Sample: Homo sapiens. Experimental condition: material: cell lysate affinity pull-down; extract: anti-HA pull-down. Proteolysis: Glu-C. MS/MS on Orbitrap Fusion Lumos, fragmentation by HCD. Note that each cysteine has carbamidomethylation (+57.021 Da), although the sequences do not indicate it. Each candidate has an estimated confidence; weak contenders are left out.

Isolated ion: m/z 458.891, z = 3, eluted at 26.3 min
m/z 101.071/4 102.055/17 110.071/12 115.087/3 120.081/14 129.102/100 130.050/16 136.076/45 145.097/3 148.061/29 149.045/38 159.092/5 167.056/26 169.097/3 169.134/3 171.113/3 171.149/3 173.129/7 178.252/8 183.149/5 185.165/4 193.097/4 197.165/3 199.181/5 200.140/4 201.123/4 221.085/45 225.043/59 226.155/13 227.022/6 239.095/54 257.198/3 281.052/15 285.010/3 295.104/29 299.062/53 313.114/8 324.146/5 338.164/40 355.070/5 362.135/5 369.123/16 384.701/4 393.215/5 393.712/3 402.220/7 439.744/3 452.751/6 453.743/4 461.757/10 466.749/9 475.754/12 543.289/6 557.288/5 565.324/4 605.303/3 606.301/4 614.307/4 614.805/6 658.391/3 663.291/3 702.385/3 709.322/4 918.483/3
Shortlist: {"KIWHHTFYNE": "99%"}
Elemental formula: C66H87N17O16
Matched intensity: 23%
Precursor neutral mass: 1373.651 Da
Order taken from the database: K1-H4
What each peak is: 102.055 = imm E, 110.071 = imm H, 120.081 = imm F, 130.050 = y(1)-H2O, 136.076 = imm Y, 148.061 = y(1), 159.092 = imm W, 393.215 = b(6)-H2O^2+, 402.220 = b(6)^2+, 466.749 = b(7)-H2O^2+, 475.754 = b(7)^2+, 557.288 = b(8)^2+, 565.324 = b(4), 605.303 = b(9)-H2O^2+, 614.307 = b(9)^2+, 614.805 = b(9)^2+ isotope, 702.385 = b(5)